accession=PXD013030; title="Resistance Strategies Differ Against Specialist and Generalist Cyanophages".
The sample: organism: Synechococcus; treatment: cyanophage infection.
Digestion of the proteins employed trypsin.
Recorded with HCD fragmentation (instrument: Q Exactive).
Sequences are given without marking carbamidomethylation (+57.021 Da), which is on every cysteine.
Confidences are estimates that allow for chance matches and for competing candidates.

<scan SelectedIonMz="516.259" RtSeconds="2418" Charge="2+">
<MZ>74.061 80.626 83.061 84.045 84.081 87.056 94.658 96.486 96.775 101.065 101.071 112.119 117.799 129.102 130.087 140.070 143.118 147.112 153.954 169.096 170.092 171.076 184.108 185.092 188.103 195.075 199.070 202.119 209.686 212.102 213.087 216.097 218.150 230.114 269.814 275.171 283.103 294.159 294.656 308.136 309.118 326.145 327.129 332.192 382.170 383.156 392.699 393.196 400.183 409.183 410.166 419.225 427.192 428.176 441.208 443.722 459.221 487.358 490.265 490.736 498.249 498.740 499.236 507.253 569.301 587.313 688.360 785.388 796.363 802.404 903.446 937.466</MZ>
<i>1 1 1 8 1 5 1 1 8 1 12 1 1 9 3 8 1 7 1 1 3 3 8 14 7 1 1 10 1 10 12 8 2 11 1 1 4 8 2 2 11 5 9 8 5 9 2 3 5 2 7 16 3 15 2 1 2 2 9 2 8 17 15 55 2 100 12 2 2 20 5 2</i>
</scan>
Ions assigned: y1 +K = 147.112 | y2 +A = 218.150 | y3 +G = 275.171 | y4 +G = 332.192 | y5 +S = 419.225 | y6 +A = 490.265 | y7 +P = 587.313 | y7++ = 294.159 | y8 +T = 688.360 | y9 +N = 802.404 | y10 +T = 903.446 | b2 +QT = 230.114 | y1-H2O = 129.102 | y1-NH3 = 130.087 | y7-H2O = 569.301 | y9-H2O++ = 392.699 | y9-NH3++ = 393.196 | y10-NH3++ = 443.722 | b2-H2O = 212.102 | b2-NH3 = 213.087 | b3-H2O = 326.145 | b3-NH3 = 327.129 | b4-H2O = 427.192 | b4-NH3 = 428.176 | b9-H2O = 796.363 | a1 = 101.071 | a2 = 202.119 | p-H2O++ = 507.253 | PA internal = 169.096 | TN-CO internal = 188.103 | TN internal = 216.097 | PASGGA internal = 441.208 | Imm-T = 74.061 | Imm-Q-NH3 = 84.045 | Imm-K-NH3 = 84.081 | Imm-N = 87.056
Potential peptides:
1) QTNTPASGGAK (99%)
Modifications: none
Calculated monoisotopic mass: 1030.5043 Da
Matched intensity: 72%
Backbone bonds with an ion: 10 of 10
Observed mass: 1030.503 Da
Residues whose order the peaks leave open: none